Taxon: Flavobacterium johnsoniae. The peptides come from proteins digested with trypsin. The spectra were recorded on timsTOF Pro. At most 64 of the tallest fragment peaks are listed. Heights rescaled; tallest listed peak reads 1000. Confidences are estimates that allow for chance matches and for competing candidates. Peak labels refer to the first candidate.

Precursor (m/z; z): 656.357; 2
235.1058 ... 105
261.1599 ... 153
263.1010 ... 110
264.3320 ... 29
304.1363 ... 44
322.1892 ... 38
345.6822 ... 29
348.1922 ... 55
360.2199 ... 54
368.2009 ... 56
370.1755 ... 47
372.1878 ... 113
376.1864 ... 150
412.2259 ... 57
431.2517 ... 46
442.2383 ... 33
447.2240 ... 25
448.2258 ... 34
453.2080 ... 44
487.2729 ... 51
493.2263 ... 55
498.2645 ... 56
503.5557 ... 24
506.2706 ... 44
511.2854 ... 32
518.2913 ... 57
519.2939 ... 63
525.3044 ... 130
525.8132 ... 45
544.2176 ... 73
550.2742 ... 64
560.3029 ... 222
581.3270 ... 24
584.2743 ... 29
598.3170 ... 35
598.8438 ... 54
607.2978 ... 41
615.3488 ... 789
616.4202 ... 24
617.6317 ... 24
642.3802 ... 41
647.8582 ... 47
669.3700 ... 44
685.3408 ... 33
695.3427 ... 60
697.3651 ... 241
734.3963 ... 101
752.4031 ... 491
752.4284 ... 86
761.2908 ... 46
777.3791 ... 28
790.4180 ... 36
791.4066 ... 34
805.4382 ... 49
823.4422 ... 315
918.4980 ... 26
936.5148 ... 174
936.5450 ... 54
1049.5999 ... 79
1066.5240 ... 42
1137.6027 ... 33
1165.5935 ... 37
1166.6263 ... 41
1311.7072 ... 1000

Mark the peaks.
360.2199 = y3 +NVK, 518.2913 = y5 +SA, 615.3488 = y6 +P, 752.4031 = y7 +H, 823.4422 = y8 +A, 412.2259 = y8^2, 936.5148 = y9 +I, 1049.5999 = y10 +I, 525.3044 = y10^2, 598.8438 = y11^2 +F, 263.1010 = b2 +DF, 376.1864 = b3 +I, 560.3029 = b5 +IA, 697.3651 = b6 +H, 1066.5240 = b10, 1165.5935 = b11 +V, 598.3170 = y6-17, 734.3963 = y7-18, 805.4382 = y8-18, 918.4980 = y9-18, 235.1058 = a2, 348.1922 = a3, 669.3700 = a6, 1137.6027 = a11, 1311.7072 = precursor, 261.1599 = int(FI), 372.1878 = int(SANV)

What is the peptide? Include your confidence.
- DFIIAHPSANVK (almost certain)

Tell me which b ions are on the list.
b2, b3, b5, b6, b10 and b11.